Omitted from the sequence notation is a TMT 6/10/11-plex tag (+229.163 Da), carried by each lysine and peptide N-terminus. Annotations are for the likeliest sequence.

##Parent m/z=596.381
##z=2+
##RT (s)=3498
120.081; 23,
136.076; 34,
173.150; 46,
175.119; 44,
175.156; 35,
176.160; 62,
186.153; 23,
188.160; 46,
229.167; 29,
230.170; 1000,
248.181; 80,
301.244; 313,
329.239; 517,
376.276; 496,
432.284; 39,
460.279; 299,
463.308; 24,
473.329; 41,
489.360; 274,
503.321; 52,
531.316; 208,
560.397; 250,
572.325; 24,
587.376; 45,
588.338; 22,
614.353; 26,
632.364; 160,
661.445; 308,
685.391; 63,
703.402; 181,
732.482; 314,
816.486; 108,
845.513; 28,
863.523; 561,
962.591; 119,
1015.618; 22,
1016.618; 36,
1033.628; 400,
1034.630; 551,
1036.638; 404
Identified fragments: 230.170 (tag ion), 301.244 (a(1)), 329.239 (b(1)), 376.276 (y(1)), 432.284 (a(2)), 460.279 (b(2)), 489.360 (y(2)), 503.321 (a(3)), 531.316 (b(3)), 560.397 (y(3)), 587.376 (precursor-H2O²⁺), 614.353 (b(4)-H2O), 632.364 (b(4)), 661.445 (y(4)), 685.391 (b(5)-H2O), 703.402 (b(5)), 732.482 (y(5)), 816.486 (b(6)), 845.513 (y(6)-H2O), 863.523 (y(6))
Best match: VMATALK
Confidence in the match: almost certain, 99%
Modifications: only the fixed ones
Monoisotopic mass: 1190.7463 Da
Bonds covered: 6 of 6
From protein: ATP synthase subunit O, mitochondrial (ATPsynO, Q24439)
Protein positions: 83-89
Taxon: Drosophila melanogaster
Observed mass: 1190.747 Da
Order taken from the database: none

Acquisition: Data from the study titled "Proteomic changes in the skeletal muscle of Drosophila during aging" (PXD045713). The sample under study is from Drosophila melanogaster. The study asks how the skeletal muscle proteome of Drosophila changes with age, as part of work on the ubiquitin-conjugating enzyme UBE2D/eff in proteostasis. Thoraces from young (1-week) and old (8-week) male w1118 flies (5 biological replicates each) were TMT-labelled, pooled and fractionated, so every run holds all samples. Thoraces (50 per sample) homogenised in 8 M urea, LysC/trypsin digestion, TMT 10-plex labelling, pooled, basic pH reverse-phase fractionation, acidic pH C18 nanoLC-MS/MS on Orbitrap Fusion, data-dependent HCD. Recorded for this sample: run type: fraction series; strain: w1118; material: thorax (skeletal muscle), male; mixed conditions: age 1 week and 8 weeks; fraction: 15. Enzyme: trypsin. Tandem mass spectra were obtained on Orbitrap Fusion by means of HCD fragmentation.